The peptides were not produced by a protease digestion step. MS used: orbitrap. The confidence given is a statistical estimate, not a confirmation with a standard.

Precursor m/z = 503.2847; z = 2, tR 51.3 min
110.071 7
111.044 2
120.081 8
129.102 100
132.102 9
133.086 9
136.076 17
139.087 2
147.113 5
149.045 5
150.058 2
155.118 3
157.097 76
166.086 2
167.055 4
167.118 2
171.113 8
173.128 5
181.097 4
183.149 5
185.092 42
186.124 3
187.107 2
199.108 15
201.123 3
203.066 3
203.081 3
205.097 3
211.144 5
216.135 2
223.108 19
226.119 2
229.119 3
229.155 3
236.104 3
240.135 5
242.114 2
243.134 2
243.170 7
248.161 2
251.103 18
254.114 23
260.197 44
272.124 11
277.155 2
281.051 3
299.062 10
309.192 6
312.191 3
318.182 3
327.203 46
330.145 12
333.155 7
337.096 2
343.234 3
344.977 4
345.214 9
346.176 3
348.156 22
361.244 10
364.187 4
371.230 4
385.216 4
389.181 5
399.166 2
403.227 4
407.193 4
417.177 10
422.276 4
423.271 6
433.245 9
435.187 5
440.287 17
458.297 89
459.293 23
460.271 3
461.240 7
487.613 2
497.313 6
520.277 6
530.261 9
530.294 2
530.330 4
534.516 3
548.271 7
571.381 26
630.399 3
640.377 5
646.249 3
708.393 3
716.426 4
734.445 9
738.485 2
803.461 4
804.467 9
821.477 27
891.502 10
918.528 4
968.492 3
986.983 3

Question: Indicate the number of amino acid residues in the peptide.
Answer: A total of 9 residues.

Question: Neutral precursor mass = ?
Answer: Mass (neutral) 1004.555 Da, computed as (m/z − 1.00728) × 2.

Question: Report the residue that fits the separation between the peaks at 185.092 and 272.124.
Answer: With a residue mass of 87.032, serine (S) matches the gap of 87.032.

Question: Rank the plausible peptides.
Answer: SPSYLPTKL
P(correct): 99%
Other contenders: none

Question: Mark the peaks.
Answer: 132.102 = y1+, 136.076 = Y immonium, 157.097 = a2+, 171.113 = internal-PT-CO, 181.097 = internal-PT-H2O, 183.149 = internal-LP-CO, 185.092 = b2+, 199.108 = internal-PT, 211.144 = internal-LP, 223.108 = internal-SY-CO, 243.170 = y2-NH3+, 251.103 = internal-SY, 254.114 = b3-H2O+, 260.197 = y2+, 272.124 = b3+, 277.155 = internal-YL, 309.192 = internal-PTK-H2O, 312.191 = internal-LPT, 327.203 = internal-PTK, 330.145 = internal-PSY-H2O, 343.234 = y3-H2O+, 346.176 = internal-SYL-H2O, 348.156 = internal-PSY, 361.244 = y3+, 364.187 = internal-SYL, 407.193 = a4+, 417.177 = b4-H2O+, 435.187 = b4+, 440.287 = y4-H2O+, 458.297 = y4+, 461.240 = internal-PSYL, 520.277 = a5+, 530.261 = b5-H2O+, 548.271 = b5+, 571.381 = y5+, 734.445 = y6+, 803.461 = y7-H2O+, 821.477 = y7+, 918.528 = y8+